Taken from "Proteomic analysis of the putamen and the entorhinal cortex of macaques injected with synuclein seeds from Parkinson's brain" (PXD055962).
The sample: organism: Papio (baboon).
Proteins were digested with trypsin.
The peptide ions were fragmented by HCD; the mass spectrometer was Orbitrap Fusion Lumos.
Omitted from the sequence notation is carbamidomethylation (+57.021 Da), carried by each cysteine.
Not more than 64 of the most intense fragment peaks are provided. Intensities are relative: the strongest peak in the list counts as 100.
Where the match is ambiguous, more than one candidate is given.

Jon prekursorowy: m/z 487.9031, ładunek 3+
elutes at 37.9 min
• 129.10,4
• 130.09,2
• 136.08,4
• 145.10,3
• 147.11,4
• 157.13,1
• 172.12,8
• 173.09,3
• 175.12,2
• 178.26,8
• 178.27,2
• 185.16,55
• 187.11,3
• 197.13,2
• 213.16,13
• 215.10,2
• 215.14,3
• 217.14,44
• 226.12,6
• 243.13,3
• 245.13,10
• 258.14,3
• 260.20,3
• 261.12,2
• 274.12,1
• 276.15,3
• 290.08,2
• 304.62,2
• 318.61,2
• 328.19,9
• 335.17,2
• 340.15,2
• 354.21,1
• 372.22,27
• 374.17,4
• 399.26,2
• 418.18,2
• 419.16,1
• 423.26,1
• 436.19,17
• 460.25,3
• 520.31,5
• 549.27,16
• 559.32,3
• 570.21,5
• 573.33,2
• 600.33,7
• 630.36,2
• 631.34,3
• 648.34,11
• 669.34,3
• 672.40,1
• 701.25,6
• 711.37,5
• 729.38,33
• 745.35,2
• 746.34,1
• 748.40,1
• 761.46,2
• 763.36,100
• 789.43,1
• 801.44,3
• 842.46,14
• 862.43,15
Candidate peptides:
#1 THCGNMLQPYLK | fairly confident, 90%
Modified residues: only the fixed ones
Elemental formula: C63H100N18O18S2
Calculated monoisotopic mass: 1460.6904 Da
Explained intensity: 8%
Neutral mass: 1460.687 Da
What each peak is: 129.10 y1-H2O | 130.09 y1-NH3 | 136.08 immonium Y | 147.11 y1 | 260.20 y2 | 423.26 y3 | 520.31 y4 | 570.21 b5 | 631.34 y5-NH3 | 701.25 b6 | 761.46 y6
Probable second peptide in the scan: LVDVICEK (2+), giving 213.16 b2 | 276.15 y2 | 328.19 b3 | 436.19 y3 | 549.27 y4 | 648.34 y5 | 763.36 y6 | 862.43 y7